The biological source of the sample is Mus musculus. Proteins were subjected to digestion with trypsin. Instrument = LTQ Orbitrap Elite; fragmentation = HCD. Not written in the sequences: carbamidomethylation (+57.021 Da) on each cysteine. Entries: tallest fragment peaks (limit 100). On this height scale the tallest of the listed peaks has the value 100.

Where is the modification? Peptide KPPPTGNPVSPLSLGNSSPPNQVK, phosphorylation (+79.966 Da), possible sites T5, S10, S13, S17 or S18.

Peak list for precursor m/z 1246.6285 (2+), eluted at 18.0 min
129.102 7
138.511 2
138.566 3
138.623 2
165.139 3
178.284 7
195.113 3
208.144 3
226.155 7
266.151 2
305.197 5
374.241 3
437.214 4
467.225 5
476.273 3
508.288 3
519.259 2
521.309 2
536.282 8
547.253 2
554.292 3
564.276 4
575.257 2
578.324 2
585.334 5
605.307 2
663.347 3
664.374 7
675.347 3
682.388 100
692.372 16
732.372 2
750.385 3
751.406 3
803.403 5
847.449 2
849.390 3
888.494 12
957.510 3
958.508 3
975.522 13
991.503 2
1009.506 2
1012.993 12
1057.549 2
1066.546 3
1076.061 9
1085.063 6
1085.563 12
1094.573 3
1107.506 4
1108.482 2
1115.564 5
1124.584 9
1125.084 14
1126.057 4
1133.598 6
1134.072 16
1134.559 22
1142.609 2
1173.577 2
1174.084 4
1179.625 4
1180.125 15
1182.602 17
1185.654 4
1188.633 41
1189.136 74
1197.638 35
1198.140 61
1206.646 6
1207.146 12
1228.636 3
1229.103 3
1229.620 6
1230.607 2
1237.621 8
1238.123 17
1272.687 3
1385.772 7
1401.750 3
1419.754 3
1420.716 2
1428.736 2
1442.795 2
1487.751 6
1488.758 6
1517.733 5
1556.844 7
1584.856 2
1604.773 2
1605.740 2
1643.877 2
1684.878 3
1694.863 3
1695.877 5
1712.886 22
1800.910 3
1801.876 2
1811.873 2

The modification resides on S18; written in full, KPPPTGNPVSPLSLGNSS(+79.97)PPNQVK. Modification at S18 explains y7+ at 849.390 and b17+ at 1643.877; modification at S17 does not. Take y7+ at 849.390, b14+ at 1385.772 and b16+ at 1556.844: this evidence fits S18 and not S13. Looking at b10+ at 975.522, b14+ at 1385.772 and b16+ at 1556.844, the match is with S18, not with S10.

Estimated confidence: secure
Fragment matches:
mz,ion
682.388,y6+
1198.140,prec-H3PO4++ isotope
1197.638,prec-H3PO4++
1712.886,b18-H3PO4+
1238.123,prec-NH3++
1182.602,y23++
1134.072,y22++
692.372,b7+
1125.084,b23-H3PO4++ isotope
975.522,b10+
888.494,b9+
1085.563,y22-H3PO4++ isotope
1124.584,b23-H3PO4++
536.282,int PPNQV
1237.621,prec-H2O++
226.155,b2+
664.374,a7+
1385.772,b14+
129.102,y1-H2O+
1556.844,b16+
1085.063,y22-H3PO4++
1133.598,y23-H3PO4++
1517.733,y14+
467.225,int PPTGN
585.334,y5+
305.197,b3-H2O+
437.214,int PPNQ
1174.084,y23-NH3++
564.276,int PPPTGN
1185.654,b12+
374.241,y3+
751.406,y7-H3PO4+
849.390,y7+
1272.687,b13+
958.508,b10-NH3+
957.510,b10-H2O+
195.113,int PP
675.347,b7-NH3+
1800.910,y17+
208.144,b2-H2O+
1419.754,y14-H3PO4+
1009.506,y10-H3PO4+
1442.795,b15+
521.309,b5+
1173.577,b23++
1643.877,b17+
578.324,b6+
1604.773,y15+
605.307,y12-H3PO4++